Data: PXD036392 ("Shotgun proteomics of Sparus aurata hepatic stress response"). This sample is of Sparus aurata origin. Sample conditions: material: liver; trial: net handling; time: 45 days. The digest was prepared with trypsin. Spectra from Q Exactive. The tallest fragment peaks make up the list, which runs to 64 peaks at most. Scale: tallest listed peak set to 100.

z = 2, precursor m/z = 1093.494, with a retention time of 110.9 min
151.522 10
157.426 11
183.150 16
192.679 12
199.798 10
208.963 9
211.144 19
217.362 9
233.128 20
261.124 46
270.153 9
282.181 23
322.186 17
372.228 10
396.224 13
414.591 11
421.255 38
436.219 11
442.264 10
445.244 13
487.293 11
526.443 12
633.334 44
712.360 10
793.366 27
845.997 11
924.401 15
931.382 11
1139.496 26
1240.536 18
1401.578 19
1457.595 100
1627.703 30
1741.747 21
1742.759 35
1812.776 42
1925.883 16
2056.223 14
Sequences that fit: {"YPIANGLGC[Carbamidomethyl]TNTMC[Carbamidomethyl]PDVFR": "confident"}
Modifications: carbamidomethylation on C9 and carbamidomethylation on C14; Elemental formula: C93H144N26O29S3; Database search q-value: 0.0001; From protein: Alanine--glyoxylate aminotransferase 2, mitochondrial (AGXT2, A0A671W0J8); Residues: 210-228; Order not fixed by the main ion series: Y1-P2, G6-L7, G8-C9, N11-T12, P15-D16, F18-R19
Peak annotations: 183.15 internal-PI-CO; 211.14 internal-PI; 233.13 a2; 261.12 b2; 282.18 internal-PIA; 322.19 y2; 396.22 internal-PIAN; 421.26 y3; 445.24 b4; 633.33 y5; 712.36 b7-NH3; 793.37 y6; 924.40 y7; 1139.50 y9; 1240.54 y10; 1457.60 y12; 1627.70 y14; 1741.75 y15; 1742.76 y15 isotope; 1812.78 y16; 1925.88 y17